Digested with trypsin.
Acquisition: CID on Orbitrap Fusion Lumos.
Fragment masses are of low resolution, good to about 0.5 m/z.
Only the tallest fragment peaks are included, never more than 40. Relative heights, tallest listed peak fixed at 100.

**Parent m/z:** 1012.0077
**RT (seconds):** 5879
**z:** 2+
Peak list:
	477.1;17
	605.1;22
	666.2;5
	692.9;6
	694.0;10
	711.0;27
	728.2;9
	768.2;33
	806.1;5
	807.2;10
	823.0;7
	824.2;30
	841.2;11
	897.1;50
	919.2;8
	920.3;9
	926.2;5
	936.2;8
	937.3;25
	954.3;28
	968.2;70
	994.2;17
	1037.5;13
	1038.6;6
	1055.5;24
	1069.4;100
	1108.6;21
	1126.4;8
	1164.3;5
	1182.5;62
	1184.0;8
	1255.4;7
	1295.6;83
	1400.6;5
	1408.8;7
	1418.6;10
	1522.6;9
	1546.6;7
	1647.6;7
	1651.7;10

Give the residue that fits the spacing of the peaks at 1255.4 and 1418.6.
The two peaks differ by 163.2; this matches tyrosine (Y), residue mass 163.1.

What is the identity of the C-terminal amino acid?
R (arginine).

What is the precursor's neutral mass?
The value is 2022.001 Da, the product of (m/z − 1.00728) and 2.

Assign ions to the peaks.
477.1 = y4, 605.1 = y5 +Q, 768.2 = y6 +Y, 897.1 = y7 +E, 968.2 = y8 +A, 1069.4 = y9 +T, 1182.5 = y10 +L, 1295.6 = y11 +L, 1522.6 = y13 +NI, 1651.7 = y14 +E, 728.2 = b7, 841.2 = b8 +L, 954.3 = b9 +L, 1055.5 = b10 +T, 1126.4 = b11 +A, 1255.4 = b12 +E, 1418.6 = b13 +Y, 1546.6 = b14 +Q, 1647.6 = b15 +T, 1164.3 = y10-H2O, 711.0 = b7-NH3, 824.2 = b8-NH3, 936.2 = b9-H2O, 937.3 = b9-NH3, 1037.5 = b10-H2O, 1400.6 = b13-H2O, 1038.6 = b10-H2O iso1

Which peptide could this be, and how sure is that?
1) GNSIENILLTAEYQTSNR 99%

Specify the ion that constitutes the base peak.
The annotation at m/z 1069.4 is y9, which stands for the last 9 residues (TAEYQTSNR), charge 1+.